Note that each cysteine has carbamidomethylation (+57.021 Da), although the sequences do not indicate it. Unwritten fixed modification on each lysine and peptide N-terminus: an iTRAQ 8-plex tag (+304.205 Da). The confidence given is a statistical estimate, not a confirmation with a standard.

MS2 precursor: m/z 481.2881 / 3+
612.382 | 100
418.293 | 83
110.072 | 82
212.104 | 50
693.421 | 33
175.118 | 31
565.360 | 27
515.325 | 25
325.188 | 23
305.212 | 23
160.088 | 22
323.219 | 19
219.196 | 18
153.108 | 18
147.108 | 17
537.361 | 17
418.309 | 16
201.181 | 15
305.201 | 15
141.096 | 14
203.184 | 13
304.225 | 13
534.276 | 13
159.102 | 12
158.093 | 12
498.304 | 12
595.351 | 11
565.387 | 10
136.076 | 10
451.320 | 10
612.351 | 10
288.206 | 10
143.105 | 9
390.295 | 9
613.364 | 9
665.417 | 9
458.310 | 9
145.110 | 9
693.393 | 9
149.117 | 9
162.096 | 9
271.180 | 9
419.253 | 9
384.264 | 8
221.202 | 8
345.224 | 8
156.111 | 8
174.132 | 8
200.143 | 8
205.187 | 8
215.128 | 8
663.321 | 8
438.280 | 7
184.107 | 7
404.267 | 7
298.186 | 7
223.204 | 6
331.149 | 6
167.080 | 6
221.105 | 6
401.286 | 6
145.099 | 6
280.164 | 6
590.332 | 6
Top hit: LFQHPNILR, 99%
Formula: C60[13C]7H108N19[15N]O15; Calculated monoisotopic mass: 1440.8508 Da; Mass error: -5.8 ppm; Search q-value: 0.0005; From protein: Serine/threonine-protein kinase 16 (Stk16, O88697); Observed mass: 1440.842 Da; Stretches of unproven order: none
Labelled peaks: 612.382 y_5 | 418.293 b_1 | 110.072 imm. H | 212.104 internal PN | 693.421 b_3 | 175.118 y_1 | 565.360 b_2 | 515.325 y_4 | 325.188 internal PNI | 305.212 whole tag | 537.361 a_2 | 158.093 y_1-NH3 | 498.304 y_4-NH3 | 595.351 y_5-NH3 | 288.206 y_2 | 390.295 a_1 | 665.417 a_3 | 271.180 y_2-NH3 | 384.264 y_3-NH3 | 184.107 internal PN-CO | 298.186 y_5-NH3²⁺ | 401.286 y_3

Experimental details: The sample was sourced from Mus musculus. Digested with trypsin. These spectra were measured on TripleTOF 5600.